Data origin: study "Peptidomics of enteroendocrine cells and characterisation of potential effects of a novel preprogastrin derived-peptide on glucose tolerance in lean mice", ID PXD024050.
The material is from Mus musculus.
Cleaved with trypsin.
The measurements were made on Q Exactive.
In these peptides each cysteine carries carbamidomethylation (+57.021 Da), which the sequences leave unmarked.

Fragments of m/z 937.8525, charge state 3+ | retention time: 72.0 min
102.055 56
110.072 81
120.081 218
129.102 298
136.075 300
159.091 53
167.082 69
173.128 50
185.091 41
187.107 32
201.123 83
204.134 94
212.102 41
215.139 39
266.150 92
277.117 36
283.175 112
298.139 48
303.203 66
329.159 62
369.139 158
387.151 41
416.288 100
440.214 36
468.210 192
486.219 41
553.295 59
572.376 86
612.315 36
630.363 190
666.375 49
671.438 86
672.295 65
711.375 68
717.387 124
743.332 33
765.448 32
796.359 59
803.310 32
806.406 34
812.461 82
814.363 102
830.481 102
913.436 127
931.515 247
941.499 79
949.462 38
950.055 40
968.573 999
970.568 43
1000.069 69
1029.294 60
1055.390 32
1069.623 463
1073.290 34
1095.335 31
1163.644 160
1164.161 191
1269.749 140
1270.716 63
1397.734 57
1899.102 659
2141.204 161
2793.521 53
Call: DSPSVWAAVPGKTFVSITPAEVGVLVGK (confident)
Modified residues: none
Molecular formula: C130H207N31O38
Monoisotopic mass: 2810.5218 Da
Mass error: +4.9 ppm
Backbone bonds with an ion: 14 of 27
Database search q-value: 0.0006
Taxon: Mus musculus
Order not shown by the fragments: D1-S4, P10-V15, S16-I17, P19-E21, G23-V24, G27-K28
Ions assigned: 968.573 y_10, 1899.102 y_19, 1069.623 y_11, 129.102 y_1-H2O, 120.081 immonium F, 468.210 b_5-H2O, 630.363 internal PGKTFV, 1163.644 y_23²⁺, 369.139 b_4-H2O, 1269.749 y_13, 913.436 b_9, 283.175 internal PGK, 814.363 b_8, 416.288 y_4, 204.134 y_2, 572.376 y_6, 671.438 y_7, 201.123 internal SI, 167.082 internal SP-H2O, 303.203 y_3, 672.295 b_6, 329.159 internal WAA, 553.295 internal PAEVGV, 796.359 b_8-H2O, 102.055 immonium E, 159.091 immonium W, 173.128 internal SI-CO, 298.139 internal PAE, 486.219 b_5, 387.151 b_4, 185.091 internal SP, 950.055 y_19²⁺, 215.139 internal IT, 612.315 internal PSVWAA, 806.406 b_16-H2O²⁺, 743.332 b_7, 187.107 y_2-NH3